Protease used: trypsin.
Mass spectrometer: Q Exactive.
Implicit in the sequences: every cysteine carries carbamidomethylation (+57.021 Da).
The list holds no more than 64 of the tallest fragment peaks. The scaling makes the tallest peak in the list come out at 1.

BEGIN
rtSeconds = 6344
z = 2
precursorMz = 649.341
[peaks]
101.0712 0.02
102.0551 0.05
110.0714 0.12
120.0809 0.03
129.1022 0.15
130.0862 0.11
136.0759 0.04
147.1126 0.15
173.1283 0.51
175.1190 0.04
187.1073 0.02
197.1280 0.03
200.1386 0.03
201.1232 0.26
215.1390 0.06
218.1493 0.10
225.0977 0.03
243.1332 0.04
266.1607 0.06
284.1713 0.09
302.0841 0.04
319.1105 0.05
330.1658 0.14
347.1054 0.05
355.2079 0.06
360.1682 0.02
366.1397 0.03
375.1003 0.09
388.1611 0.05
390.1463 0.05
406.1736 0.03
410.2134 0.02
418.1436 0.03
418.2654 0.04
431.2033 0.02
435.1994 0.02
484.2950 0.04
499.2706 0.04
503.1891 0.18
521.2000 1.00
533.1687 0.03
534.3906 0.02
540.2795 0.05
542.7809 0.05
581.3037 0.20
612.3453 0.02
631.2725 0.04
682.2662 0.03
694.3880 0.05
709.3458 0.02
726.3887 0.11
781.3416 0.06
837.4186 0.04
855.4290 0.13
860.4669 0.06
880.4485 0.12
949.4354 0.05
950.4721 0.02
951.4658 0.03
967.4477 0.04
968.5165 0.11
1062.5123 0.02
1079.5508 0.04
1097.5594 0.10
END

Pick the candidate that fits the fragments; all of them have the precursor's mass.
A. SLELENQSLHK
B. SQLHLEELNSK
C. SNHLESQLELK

A, sequence SLELENQSLHK. Compare the matched b and y ions: 9 for A, 2 for B and 1 for C.

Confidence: almost certain, 99%
Matched peaks: 101.0712 (imm Q) | 102.0551 (imm E) | 110.0714 (imm H) | 129.1022 (y_1-H2O) | 130.0862 (y_1-NH3) | 147.1126 (y_1) | 173.1283 (a_2) | 201.1232 (b_2) | 266.1607 (y_2-H2O) | 284.1713 (y_2) | 330.1658 (b_3) | 540.2795 (y_9-H2O++) | 612.3453 (y_5) | 726.3887 (y_6) | 837.4186 (y_7-H2O) | 855.4290 (y_7) | 968.5165 (y_8) | 1079.5508 (y_9-H2O) | 1097.5594 (y_9)